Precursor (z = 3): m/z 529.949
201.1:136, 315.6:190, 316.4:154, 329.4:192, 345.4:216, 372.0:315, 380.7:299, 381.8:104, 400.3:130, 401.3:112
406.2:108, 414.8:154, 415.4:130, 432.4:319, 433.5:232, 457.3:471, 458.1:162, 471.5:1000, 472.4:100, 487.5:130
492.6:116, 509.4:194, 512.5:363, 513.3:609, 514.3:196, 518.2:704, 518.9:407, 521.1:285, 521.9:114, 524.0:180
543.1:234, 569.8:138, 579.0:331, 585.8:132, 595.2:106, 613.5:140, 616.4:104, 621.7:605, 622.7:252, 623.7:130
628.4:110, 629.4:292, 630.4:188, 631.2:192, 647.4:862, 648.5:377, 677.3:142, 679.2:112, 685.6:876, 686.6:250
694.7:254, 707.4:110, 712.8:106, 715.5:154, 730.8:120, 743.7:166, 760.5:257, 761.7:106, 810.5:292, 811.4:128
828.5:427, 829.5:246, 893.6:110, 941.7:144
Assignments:
345.4 y3
432.4 y4
647.4 y6
760.5 y7
380.7 y7++
595.2 y11++
694.7 y13++
201.1 b2
400.3 b4
513.3 b5
628.4 b6
715.5 b7
828.5 b8
414.8 b8++
471.5 b9++
579.0 b11++
707.4 b14++
629.4 y6-H2O
810.5 b8-H2O
613.5 b12-H2O++
514.3 b5 13C
648.5 y6 13C
761.7 y7 13C
811.4 b8-H2O 13C
829.5 b8 13C
Proposed peptides:
* AEQAIDSIINTSGLR (high, 99%)
Modifications: none
Molecular formula: C66H114N20O25
Cleavages seen: 10 of 14
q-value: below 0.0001

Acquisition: Organisms in this study: Bathymodiolus thermophilus and Bathymodiolus azoricus. The sample: material: gill tissue. Digestion enzyme: trypsin. Fragment masses are of low resolution, good to about 0.5 m/z.